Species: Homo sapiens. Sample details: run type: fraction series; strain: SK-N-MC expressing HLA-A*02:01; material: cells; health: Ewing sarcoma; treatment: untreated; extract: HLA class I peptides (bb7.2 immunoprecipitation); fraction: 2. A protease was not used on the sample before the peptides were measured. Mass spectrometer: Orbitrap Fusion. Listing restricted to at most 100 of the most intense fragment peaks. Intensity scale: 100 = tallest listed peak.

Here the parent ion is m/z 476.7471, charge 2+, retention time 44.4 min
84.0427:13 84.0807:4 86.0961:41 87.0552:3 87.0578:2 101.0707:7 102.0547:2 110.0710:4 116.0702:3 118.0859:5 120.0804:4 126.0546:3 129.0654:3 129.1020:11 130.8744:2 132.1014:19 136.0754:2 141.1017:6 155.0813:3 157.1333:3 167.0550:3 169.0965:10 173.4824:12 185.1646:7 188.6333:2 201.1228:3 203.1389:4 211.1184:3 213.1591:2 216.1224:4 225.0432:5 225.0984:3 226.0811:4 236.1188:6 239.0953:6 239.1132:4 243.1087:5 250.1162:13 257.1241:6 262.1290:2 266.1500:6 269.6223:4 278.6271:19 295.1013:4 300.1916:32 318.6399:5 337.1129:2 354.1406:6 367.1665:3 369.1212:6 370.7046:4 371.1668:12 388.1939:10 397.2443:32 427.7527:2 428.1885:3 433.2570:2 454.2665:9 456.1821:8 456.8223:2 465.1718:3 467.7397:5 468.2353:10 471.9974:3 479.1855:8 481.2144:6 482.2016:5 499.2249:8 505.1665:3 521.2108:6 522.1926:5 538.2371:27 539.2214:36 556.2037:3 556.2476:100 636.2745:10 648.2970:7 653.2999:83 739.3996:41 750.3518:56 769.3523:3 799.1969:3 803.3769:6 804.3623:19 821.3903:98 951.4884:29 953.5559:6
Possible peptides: {"QQNQGPPAL": 0.99}
Modified residues: none
Monoisotopic mass: 951.4774 Da
Mass error: +2.4 ppm
Intensity explained: 67%
Bonds covered: 7 of 8
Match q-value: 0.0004
Source protein: Transcription factor Dp-2 (TFDP2, Q14188)
Protein positions: 260-268
Protein's organism: Homo sapiens
Explained peaks:
132.1014 → y1
203.1389 → y2
300.1916 → y3
397.2443 → y4
454.2665 → y5
257.1241 → b2
371.1668 → b3
499.2249 → b4
556.2476 → b5
653.2999 → b6
750.3518 → b7
821.3903 → b8
239.1132 → b2-H2O
354.1406 → b3-NH3
481.2144 → b4-H2O
482.2016 → b4-NH3
538.2371 → b5-H2O
539.2214 → b5-NH3
636.2745 → b6-NH3
803.3769 → b8-H2O
804.3623 → b8-NH3
101.0707 → a1
467.7397 → precursor-H2O 2+
468.2353 → precursor-NH3 2+
141.1017 → internal PA-CO
155.0813 → internal GP
169.0965 → internal PA
243.1087 → internal QN
266.1500 → internal PPA
428.1885 → internal QNQG
86.0961 → imm L/I
87.0552 → imm N